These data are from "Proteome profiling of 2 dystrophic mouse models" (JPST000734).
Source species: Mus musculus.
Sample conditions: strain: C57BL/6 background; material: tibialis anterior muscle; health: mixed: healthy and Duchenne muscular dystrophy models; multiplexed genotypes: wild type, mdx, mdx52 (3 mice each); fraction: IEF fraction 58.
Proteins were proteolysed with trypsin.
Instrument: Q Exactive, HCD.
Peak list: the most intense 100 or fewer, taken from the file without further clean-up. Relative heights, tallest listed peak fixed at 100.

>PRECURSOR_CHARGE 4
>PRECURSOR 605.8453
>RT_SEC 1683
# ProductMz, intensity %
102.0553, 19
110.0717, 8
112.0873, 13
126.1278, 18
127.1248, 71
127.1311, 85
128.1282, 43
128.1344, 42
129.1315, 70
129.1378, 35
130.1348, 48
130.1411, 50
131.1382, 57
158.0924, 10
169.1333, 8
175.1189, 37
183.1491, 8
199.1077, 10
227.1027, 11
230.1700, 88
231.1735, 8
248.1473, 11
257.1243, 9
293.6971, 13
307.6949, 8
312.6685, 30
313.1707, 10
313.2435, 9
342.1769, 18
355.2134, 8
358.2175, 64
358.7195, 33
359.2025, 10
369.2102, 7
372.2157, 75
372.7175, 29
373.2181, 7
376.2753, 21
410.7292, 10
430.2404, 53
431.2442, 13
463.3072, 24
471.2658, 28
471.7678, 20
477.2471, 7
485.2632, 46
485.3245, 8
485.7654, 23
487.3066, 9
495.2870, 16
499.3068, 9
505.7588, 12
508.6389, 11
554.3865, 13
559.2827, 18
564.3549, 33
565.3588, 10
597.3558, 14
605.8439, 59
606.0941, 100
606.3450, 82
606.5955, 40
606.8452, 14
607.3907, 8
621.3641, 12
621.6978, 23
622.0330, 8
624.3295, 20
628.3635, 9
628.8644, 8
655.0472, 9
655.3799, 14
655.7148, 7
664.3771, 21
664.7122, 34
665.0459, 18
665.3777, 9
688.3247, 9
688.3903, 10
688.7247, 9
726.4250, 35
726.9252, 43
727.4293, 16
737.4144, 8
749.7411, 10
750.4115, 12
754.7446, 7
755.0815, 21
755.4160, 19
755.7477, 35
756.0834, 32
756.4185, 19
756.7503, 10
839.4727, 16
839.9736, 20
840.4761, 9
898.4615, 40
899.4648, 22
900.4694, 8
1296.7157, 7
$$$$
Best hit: (tmt)-RK(succ)EPEPVK(tmt)PLEEAPSR
Estimated probability: 0.85
Formula: C101[13C]8H180N26[15N]2O33 | Monoisotopic mass: 2419.3477 Da | Matched intensity: 70% | From protein: Protein phosphatase 1 regulatory subunit 3A (Ppp1r3a, Q99MR9) | Protein's organism: Mus musculus | Precursor neutral mass: 2419.352 Da
Assignments: 606.0941 [parent++++ 13C] | 230.1700 [tag ion] | 127.1311 [reporter ion] | 606.3450 [parent++++ 13C2] | 372.2157 [b3++] | 127.1248 [reporter ion] | 129.1315 [reporter ion] | 605.8439 [parent++++] | 131.1382 [reporter ion] | 430.2404 [y4] | 130.1411 [reporter ion] | 130.1348 [reporter ion] | 485.2632 [b5++] | 726.9252 [y11++ 13C] | 128.1282 [reporter ion] | 128.1344 [reporter ion] | 898.4615 [y8] | 606.5955 [parent++++ 13C3] | 175.1189 [y1] | 129.1378 [reporter ion] | 726.4250 [y11++] | 664.7122 [b12+++ 13C] | 372.7175 [b3++ 13C] | 621.6978 [b11+++ 13C] | 485.7654 [b5++ 13C] | 899.4648 [y8 13C] | 664.3771 [b12+++] | 839.9736 [y13++ 13C] | 102.0553 [Imm-E] | 665.0459 [b12+++ 13C2] | 342.1769 [y3-NH3] | 126.1278 [reporter ion] | 559.2827 [y5] | 727.4293 [y11++ 13C2] | 839.4727 [y13++] | 597.3558 [b2-NH3] | 431.2442 [y4 13C] | 112.0873 [Imm-R-NH3] | 554.3865 [PVK(tmt) internal] | 621.3641 [b11+++] | 158.0924 [y1-NH3] | 359.2025 [y3] | 665.3777 [b12+++ 13C3] | 628.3635 [y9++] | 688.3247 [y6] | 840.4761 [y13++ 13C2] | 622.0330 [b11+++ 13C2] | 628.8644 [y9++ 13C] | 231.1735 [tag ion 13C] | 307.6949 [b2++] | 900.4694 [y8 13C2] | 373.2181 [b3++ 13C2]